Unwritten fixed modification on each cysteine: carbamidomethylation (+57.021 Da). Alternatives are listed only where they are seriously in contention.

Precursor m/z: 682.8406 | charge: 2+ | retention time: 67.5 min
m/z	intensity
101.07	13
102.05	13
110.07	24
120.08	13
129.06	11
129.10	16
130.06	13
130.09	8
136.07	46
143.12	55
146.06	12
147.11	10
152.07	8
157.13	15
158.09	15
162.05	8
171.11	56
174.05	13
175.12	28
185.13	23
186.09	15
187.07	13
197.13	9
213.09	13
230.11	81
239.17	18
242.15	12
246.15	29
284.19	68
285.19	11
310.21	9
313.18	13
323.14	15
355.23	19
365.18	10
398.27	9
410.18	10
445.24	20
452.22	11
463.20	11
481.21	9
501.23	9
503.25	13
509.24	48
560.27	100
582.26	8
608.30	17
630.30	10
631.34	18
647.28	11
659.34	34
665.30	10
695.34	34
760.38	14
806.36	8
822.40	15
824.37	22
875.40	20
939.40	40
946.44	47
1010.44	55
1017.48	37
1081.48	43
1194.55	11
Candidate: GILAADESVGSM[Oxidation]AK
Estimated confidence: 99%
PTMs: oxidation on M12
Theoretical neutral mass: 1363.6653 Da
Cleavages seen: 11 of 13
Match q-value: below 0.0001
Species: Mus musculus
Peak annotations: imm(E) at 102.05 | y1-H2O at 129.10 | y1-NH3 at 130.09 | a2 at 143.12 | y1 at 147.11 | b2 at 171.11 | b3 at 284.19 | b4 at 355.23 | y3 at 365.18 | y5-CH4SO at 445.24 | y4 at 452.22 | y5 at 509.24 | y6 at 608.30 | y7-CH4SO at 631.34 | y7 at 695.34 | y8-CH4SO at 760.38 | y8 at 824.37 | y9-CH4SO at 875.40 | y9 at 939.40 | y10-CH4SO at 946.44 | y10 at 1010.44 | y11-CH4SO at 1017.48 | y11 at 1081.48 | y12 at 1194.55

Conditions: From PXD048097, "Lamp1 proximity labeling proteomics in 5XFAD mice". organism=Mus musculus. Recorded for this sample: treatment: proximity labeling with Lamp1 bait. Proteolytic enzyme: trypsin. Instrument and fragmentation method: Q Exactive, HCD.